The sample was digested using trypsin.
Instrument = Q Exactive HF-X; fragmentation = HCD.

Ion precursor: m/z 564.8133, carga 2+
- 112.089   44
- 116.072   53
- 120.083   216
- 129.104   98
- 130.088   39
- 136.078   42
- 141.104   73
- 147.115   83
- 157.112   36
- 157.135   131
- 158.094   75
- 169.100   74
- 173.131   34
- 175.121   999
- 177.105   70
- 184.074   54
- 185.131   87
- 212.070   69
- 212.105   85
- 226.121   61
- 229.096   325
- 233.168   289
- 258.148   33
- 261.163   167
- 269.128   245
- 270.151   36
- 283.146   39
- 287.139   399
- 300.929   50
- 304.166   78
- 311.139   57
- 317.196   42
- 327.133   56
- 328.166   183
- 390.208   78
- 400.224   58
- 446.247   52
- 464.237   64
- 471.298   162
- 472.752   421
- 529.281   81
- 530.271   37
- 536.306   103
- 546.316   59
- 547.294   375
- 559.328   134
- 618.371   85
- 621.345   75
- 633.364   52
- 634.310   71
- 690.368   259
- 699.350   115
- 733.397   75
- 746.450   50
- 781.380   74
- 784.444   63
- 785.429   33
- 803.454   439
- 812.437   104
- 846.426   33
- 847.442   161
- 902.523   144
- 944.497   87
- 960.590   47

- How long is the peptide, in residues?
  Number of residues: 10.

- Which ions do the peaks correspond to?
  - imm(F), 120.083
- y1-H2O, 129.104
- y1-NH3, 130.088
- y1, 147.115
- a2, 157.135
- b2, 185.131
- internal APN, 283.146
- internal PND, 327.133
- y8-NH3++, 464.237
- y4, 471.298
- y8++, 472.752
- y5, 618.371
- y6, 733.397
- y7, 847.442
- y8, 944.497

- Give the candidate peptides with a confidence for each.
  {"LAPNDFPNLK": "99%"}